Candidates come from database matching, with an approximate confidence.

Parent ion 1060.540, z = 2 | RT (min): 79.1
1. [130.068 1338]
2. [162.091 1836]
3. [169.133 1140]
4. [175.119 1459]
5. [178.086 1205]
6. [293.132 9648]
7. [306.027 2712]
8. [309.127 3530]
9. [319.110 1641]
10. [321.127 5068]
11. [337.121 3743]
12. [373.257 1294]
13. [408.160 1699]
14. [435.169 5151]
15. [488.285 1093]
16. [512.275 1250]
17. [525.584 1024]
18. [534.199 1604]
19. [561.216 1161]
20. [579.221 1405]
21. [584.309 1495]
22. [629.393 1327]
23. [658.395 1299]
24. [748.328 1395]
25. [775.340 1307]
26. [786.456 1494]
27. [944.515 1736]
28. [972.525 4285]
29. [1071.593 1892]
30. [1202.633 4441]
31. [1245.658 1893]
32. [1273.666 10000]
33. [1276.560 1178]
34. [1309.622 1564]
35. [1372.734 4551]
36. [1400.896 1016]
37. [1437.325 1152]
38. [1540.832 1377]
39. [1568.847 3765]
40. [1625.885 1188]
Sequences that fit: {"(ac)-YMASGPVVAMVWQGLDVVR": "85%", "something else": "15%"}
PTMs: acetylation on the N-terminus; Elemental formula: C96H150N24O26S2; Calculated mass: 2119.0595 Da; Matched intensity: 53%; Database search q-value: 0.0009; Source protein: Nucleoside diphosphate kinase 3 (NME3, Q13232); Species: Homo sapiens; Precursor neutral mass: 2119.065 Da; Residues the ladder does not order: Y1-M2, P6-V7, G14-L15
Peak assignments: 175.119 (y1+); 373.257 (y3+); 488.285 (y4+); 658.395 (y6+); 786.456 (y7+); 972.525 (y8+); 1071.593 (y9+); 1202.633 (y10+); 1273.666 (y11+); 1372.734 (y12+); 1568.847 (y14+); 1625.885 (y15+); 337.121 (b2+); 408.160 (b3+); 748.328 (b7+); 319.110 (b2-H2O+); 534.199 (b5-H2O+); 178.086 (a1+); 309.127 (a2+)

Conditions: organism=Homo sapiens. Conditions of this sample: run type: fraction series; material: kidney cortex biopsy, pooled; fraction: gel slice 21. Digestion was done with trypsin. The mass spectrometer was Q Exactive HF.